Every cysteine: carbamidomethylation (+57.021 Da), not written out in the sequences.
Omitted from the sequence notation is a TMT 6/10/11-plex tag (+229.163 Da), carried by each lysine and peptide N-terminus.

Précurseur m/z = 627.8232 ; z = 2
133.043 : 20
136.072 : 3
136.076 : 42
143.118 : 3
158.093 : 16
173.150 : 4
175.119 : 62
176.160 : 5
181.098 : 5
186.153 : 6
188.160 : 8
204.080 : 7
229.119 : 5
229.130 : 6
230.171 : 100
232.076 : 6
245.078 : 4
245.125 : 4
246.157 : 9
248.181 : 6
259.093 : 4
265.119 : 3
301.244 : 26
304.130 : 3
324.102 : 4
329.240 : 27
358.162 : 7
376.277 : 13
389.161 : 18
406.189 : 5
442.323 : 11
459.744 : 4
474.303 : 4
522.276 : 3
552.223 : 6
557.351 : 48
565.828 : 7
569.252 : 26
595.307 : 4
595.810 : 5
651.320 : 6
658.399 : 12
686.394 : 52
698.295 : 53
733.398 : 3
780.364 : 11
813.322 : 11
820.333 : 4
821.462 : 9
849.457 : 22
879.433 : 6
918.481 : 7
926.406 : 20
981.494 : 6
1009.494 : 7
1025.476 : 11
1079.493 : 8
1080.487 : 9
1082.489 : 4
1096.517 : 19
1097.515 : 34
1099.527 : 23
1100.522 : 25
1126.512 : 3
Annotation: 175.119 -> y(1), 246.157 -> y(2), 406.189 -> y(3), 569.252 -> y(4), 698.295 -> y(5), 813.322 -> y(6), 926.406 -> y(7), 329.240 -> b(1), 442.323 -> b(2), 557.351 -> b(3), 686.394 -> b(4), 849.457 -> b(5), 1009.494 -> b(6), 158.093 -> y(1)-NH3, 229.130 -> y(2)-NH3, 389.161 -> y(3)-NH3, 552.223 -> y(4)-NH3, 301.244 -> a(1), 658.399 -> a(4), 821.462 -> a(5), 981.494 -> a(6), 204.080 -> internal CA-CO, 229.119 -> internal LD, 232.076 -> internal CA, 245.078 -> internal DE, 324.102 -> internal YC, 358.162 -> internal LDE, 133.043 -> immonium C(cam), 136.076 -> immonium Y, 230.171 -> intact tag
Candidates, best first: {"VLDEYCAR": "99%"}
Bond coverage: 7 of 7; Cleavage: one end was not made by the enzyme; Order taken from the database: none

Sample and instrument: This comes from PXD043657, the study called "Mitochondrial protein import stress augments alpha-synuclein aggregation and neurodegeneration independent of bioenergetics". Sample source (organism): Mus musculus. Recorded for this sample: material: spinal cord, Triton X-100 insoluble fraction; extract: 0.5% Triton X-100 insoluble fraction. Peptides were produced with trypsin as the protease. Instrument | Orbitrap Fusion Lumos.